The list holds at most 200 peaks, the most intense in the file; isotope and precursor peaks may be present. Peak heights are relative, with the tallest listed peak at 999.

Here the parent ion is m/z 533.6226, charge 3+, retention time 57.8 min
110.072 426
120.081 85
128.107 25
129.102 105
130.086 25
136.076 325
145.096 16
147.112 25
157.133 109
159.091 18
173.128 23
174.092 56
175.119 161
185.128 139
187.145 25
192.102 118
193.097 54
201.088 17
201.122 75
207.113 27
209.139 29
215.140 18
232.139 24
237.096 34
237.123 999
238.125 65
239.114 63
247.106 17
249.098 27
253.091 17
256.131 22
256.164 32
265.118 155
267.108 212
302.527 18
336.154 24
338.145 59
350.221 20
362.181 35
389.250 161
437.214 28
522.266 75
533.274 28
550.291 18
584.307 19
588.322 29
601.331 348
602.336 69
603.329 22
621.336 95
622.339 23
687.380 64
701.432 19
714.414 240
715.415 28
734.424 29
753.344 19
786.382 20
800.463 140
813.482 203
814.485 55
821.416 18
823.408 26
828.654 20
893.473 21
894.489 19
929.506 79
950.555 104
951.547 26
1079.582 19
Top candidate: TYALAEHVIPDTIR
Probability: 99%
PTMs: none
Elemental formula: C72H115N19O22
Mass error: -0.3 ppm
Intensity explained: 71%
Bond coverage: 8 of 13
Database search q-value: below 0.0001
Observed mass: 1597.846 Da
Order not fixed by the main ion series: T1-Y2, L4-A5, E6-H7, P10-D11, T12-I13
What each peak is:
- Imm-H, 110.072
- Imm-Y, 136.076
- internal AL-CO, 157.133
- y1, 175.119
- internal AL, 185.128
- internal TI-CO, 187.145
- internal AE, 201.088
- internal TI, 215.140
- a2, 237.123
- a2 M+1, 238.125
- internal EH-CO, 239.114
- b2-H2O, 247.106
- internal EH-H2O, 249.098
- internal ALA, 256.164
- b2, 265.118
- internal EH, 267.108
- b3, 336.154
- internal AEH, 338.145
- internal HVI, 350.221
- y3, 389.250
- internal AEHV, 437.214
- y5-NH3, 584.307
- y5, 601.331
- y5 M+1, 602.336
- y6, 714.414
- y6 M+1, 715.415
- b7, 786.382
- y7, 813.482
- y7 M+1, 814.485
- y9, 1079.582

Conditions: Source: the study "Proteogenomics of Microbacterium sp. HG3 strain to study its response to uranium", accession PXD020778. Derived from Microbacterium sp. Recorded for this sample: strain: HG3. Digestion: trypsin. Measurements were performed with Q Exactive HF as the instrument.